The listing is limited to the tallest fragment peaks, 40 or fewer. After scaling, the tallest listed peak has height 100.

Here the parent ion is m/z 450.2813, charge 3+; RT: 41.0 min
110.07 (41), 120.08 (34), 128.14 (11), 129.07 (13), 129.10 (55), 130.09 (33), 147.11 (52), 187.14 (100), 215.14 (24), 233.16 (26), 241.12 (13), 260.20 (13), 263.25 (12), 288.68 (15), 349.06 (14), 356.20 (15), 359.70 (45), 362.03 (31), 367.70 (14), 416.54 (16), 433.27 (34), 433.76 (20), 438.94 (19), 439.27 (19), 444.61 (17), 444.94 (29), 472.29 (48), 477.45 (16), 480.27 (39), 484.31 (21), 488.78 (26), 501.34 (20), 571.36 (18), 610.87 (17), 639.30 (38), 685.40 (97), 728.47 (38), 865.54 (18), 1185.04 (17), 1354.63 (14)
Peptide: KELLHNIQLLK, probability 99%
Monoisotopic mass: 1347.8238 Da
Intensity explained: 51%
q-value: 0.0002
Source protein: Progesterone-induced-blocking factor 1 (PIBF1, Q8WXW3)
Residues: 54-64
Taxon: Homo sapiens
Observed mass: 1347.822 Da
Peak labels: 147.11 y1, 260.20 y2, 187.14 y3++, 501.34 y4, 728.47 y6, 865.54 y7, 433.27 y7++, 610.87 y10++, 484.31 b4, 488.78 b8++, 129.10 y1-H2O, 130.09 y1-NH3, 241.12 b2-NH3, 359.70 b6-NH3++, 480.27 b8-NH3++, 444.61 precursor-NH3+++, 110.07 imm H

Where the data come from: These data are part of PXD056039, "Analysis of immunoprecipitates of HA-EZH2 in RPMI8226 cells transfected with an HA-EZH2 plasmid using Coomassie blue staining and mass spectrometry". Origin (species): Homo sapiens. Conditions of this sample: strain: RPMI8226; material: myeloma cell line immunoprecipitate; genotype: transfected with HA-EZH2 plasmid; treatment: anti-HA immunoprecipitation (bait HA-EZH2); extract: anti-HA immunoprecipitate, SDS-PAGE gel band, trypsin digest. The protein sample was treated with trypsin for digestion. Mass spectrometer: LTQ Orbitrap. Fragmentation method: HCD.